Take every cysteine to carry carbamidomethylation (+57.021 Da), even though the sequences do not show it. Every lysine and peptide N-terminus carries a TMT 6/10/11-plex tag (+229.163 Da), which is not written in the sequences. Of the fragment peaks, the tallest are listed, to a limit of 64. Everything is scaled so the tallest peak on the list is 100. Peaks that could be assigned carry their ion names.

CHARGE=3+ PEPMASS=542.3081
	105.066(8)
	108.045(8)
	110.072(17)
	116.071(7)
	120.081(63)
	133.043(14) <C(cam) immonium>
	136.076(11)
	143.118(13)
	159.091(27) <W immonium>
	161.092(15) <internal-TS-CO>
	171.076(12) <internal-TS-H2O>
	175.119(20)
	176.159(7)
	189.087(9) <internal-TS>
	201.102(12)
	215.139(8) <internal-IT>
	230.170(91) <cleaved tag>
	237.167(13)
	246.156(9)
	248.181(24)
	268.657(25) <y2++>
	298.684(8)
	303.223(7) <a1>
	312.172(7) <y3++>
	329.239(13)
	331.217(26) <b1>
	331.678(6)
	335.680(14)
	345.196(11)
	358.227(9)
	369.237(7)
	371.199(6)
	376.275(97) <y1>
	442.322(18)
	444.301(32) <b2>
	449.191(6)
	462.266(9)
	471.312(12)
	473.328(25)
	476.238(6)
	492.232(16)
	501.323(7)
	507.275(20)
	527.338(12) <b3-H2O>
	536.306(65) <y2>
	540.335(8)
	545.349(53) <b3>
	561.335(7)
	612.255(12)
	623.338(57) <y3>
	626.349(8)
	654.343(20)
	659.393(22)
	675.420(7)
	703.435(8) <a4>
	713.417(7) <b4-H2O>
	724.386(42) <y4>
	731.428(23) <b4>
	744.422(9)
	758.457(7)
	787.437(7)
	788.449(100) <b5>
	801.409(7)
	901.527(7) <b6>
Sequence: TITWGITSCK
Match probability: 99%
Monoisotopic mass: 1623.9060 Da
Precursor error: -2.2 ppm
Matched intensity: 59%
Bonds covered: 9 of 9
From protein: Transformation/transcription domain-associated protein (Trrap, A0A1D5RLL4)
Organism: Mus musculus
Order taken from the database: none

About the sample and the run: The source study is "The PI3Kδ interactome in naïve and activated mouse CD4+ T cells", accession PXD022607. The sample was obtained from Mus musculus. Sample details: material: CD4+ T cell blasts; extract: streptavidin affinity purification; mixed: p110δ-AviTag vs control pull-down, unstimulated vs TCR-stimulated. enzyme=trypsin. Mass spectrometer Q Exactive Plus, fragmentation HCD.